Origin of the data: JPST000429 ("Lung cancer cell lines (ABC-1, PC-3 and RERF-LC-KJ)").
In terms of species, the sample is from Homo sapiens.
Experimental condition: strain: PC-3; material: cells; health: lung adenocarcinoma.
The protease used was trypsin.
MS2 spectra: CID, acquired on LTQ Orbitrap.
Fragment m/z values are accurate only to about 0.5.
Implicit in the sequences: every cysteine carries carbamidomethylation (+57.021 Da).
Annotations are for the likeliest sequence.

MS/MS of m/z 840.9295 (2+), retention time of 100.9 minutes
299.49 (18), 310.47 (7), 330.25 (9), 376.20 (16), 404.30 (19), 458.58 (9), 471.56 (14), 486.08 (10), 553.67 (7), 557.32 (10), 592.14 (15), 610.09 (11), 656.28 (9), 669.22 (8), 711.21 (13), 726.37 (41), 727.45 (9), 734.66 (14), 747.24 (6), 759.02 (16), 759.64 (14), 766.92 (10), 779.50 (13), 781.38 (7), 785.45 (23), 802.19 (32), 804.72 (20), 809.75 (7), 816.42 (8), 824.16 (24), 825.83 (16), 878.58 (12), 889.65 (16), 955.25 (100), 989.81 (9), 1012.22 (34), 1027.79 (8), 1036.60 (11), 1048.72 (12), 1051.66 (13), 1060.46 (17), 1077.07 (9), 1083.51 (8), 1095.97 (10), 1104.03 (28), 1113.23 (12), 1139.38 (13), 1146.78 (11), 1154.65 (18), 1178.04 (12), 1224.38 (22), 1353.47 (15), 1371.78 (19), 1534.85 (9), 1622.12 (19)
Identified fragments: 955.25 [b9], 726.37 [y6], 785.45 [b7], 1371.78 [b13], 486.08 [b4], 1534.85 [b14], 656.28 [b6], 727.45 [y6 isotope], 669.22 [y5], 310.47 [y2]
First choice: [Carbamyl]-MIVVLGEIGGTEEYK
Match confidence: fairly confident, 90%
Next best: none close
Mods: carbamylation on the N-terminus
Molecular formula: C74H121N17O25S
Precursor error: +0.3 ppm
Share of listed intensity explained: 27%
Bond coverage: 7 of 14
Protein match: ATP-citrate synthase (ACLY, P53396)
Species: Homo sapiens
Stretches of unproven order: M1-V4, L5-G6, I8-G9, T11-E13